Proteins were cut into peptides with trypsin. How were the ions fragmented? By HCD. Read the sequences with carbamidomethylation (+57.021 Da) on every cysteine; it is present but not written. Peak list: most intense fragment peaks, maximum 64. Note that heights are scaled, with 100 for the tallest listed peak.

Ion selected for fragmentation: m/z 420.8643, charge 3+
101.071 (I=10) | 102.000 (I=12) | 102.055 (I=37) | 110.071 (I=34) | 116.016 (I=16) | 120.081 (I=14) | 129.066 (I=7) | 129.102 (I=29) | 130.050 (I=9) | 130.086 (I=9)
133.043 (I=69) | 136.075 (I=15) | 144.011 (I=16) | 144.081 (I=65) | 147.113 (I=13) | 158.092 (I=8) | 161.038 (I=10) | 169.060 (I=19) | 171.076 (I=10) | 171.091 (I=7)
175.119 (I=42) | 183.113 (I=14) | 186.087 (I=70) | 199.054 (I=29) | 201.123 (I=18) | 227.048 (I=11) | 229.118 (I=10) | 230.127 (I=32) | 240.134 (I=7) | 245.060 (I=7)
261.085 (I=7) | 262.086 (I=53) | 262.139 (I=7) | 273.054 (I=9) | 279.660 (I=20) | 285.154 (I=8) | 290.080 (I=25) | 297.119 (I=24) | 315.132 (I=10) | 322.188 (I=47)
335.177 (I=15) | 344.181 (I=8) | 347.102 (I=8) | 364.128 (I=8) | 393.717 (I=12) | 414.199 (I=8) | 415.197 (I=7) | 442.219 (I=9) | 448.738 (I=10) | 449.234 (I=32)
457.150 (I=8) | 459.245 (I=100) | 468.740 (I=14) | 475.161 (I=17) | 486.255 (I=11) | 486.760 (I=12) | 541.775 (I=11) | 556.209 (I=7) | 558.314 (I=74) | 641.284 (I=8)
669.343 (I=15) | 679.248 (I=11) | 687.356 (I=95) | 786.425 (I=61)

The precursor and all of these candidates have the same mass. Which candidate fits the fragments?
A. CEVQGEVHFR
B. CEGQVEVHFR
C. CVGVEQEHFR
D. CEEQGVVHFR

B, CEGQVEVHFR. Count the b and y ions that match: 10 for A, 14 for B, 4 for C and 8 for D.

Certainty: 0.99
Peak identities: 101.071 [immonium Q]; 102.055 [immonium E]; 110.071 [immonium H]; 120.081 [immonium F]; 133.043 [a1]; 158.092 [y1-NH3]; 175.119 [y1]; 186.087 [int GQ]; 201.123 [int VE-CO]; 229.118 [int VE]; 230.127 [y3++]; 262.086 [a2]; 279.660 [y4++]; 285.154 [int GQV]; 290.080 [b2]; 297.119 [int EGQ-H2O]; 315.132 [int EGQ]; 322.188 [y2]; 335.177 [y5-H2O++]; 344.181 [y5++]; 347.102 [b3]; 393.717 [y6++]; 414.199 [int EGQV]; 442.219 [y3-NH3]; 448.738 [y7-H2O++]; 449.234 [y7-NH3++]; 457.150 [b4-H2O]; 459.245 [y3]; 475.161 [b4]; 486.255 [y8++]; 486.760 [y8++ isotope]; 541.775 [y9-H2O++]; 558.314 [y4]; 669.343 [y5-H2O]; 687.356 [y5]; 786.425 [y6]